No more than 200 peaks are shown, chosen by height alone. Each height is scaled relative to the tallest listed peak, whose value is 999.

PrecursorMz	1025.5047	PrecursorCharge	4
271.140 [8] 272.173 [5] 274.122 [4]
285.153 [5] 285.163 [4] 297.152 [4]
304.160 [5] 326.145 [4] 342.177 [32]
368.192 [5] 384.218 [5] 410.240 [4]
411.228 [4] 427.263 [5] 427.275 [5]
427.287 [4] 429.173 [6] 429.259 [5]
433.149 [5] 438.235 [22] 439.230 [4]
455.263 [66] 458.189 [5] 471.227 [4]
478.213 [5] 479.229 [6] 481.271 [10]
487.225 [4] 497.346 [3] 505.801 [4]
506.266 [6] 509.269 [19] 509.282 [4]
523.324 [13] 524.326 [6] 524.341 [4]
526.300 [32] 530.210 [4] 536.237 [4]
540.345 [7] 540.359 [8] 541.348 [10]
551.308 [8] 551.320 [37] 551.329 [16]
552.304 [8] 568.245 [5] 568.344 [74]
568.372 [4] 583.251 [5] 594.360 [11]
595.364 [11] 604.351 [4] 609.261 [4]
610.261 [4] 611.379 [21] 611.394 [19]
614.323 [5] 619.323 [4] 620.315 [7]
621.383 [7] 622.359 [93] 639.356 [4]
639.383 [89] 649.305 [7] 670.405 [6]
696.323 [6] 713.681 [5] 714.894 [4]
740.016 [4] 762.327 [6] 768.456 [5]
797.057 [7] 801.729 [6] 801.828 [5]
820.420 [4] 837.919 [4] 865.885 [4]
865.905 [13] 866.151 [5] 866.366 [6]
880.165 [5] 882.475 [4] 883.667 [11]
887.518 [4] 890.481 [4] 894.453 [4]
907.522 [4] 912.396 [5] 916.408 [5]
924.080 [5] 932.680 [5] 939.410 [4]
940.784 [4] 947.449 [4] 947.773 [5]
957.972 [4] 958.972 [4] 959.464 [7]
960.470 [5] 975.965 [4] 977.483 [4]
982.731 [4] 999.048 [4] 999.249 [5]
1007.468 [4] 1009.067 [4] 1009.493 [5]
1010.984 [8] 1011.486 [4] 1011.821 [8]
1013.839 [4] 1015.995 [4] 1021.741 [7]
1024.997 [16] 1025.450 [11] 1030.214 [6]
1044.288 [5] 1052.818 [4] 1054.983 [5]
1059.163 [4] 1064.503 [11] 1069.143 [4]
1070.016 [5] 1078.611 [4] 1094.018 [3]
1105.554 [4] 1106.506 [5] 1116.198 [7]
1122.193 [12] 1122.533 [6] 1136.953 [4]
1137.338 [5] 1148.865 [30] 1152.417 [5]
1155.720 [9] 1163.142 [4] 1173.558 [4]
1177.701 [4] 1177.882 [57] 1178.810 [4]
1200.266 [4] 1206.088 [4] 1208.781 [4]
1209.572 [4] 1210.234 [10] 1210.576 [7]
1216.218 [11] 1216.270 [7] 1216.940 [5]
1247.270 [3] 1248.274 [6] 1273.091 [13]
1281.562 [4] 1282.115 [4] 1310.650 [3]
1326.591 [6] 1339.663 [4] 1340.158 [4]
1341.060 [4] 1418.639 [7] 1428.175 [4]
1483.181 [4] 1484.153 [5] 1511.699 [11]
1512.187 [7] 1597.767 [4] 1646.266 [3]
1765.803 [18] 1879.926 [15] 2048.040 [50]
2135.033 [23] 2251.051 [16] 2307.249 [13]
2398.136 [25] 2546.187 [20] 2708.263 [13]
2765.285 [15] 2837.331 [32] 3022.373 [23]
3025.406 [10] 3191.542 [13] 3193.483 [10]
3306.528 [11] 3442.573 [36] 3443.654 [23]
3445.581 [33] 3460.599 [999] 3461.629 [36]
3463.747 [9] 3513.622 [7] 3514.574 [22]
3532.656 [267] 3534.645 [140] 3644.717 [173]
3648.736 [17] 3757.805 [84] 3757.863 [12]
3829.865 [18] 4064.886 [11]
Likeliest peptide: GNVAILAPGNGLGEAGYFFDGQYLRPFATEGGHSEFSPR
Confidence: strong
Modified residues: none | Theoretical neutral mass: 4097.9660 Da | Explained intensity: 55% | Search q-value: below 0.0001 | Measured neutral mass: 4097.990 Da
Interpreted peaks: 3460.60 = y32, 3644.72 = y34, 622.36 = b7-NH3, 639.38 = b7, 3757.81 = y35, 568.34 = b6, 455.26 = b5, 1177.88 = y33+++, 551.32 = b6-NH3, 3461.63 = y32 isotope, 3442.57 = y32-H2O, 342.18 = b4, 2398.14 = y21, 3022.37 = y27, 438.24 = b5-NH3, 2251.05 = y20, 2765.29 = y24, 2708.26 = y23, 1273.09 = y22++, 1511.70 = y27++, 3306.53 = y30, 271.14 = b3, 3513.62 = y33-H2O, 285.15 = internal NVA, 427.26 = a5, 272.17 = y2, 1340.16 = b26++ isotope, 487.23 = y9++, 982.73 = y37++++, 957.97 = y36++++, 1483.18 = y26++, 326.15 = internal PGNG, 439.23 = internal PGNGL, 1339.66 = b26++, 894.45 = y16++, 890.48 = b10-NH3

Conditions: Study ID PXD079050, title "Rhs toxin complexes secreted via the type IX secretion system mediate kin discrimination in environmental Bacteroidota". The analysed material came from Chryseobacterium nematophagum. Experimental condition: material: culture supernatant (secreted proteins); time: overnight culture; extract: TCA precipitation. Digestion was done with trypsin. Source instrument: timsTOF HT.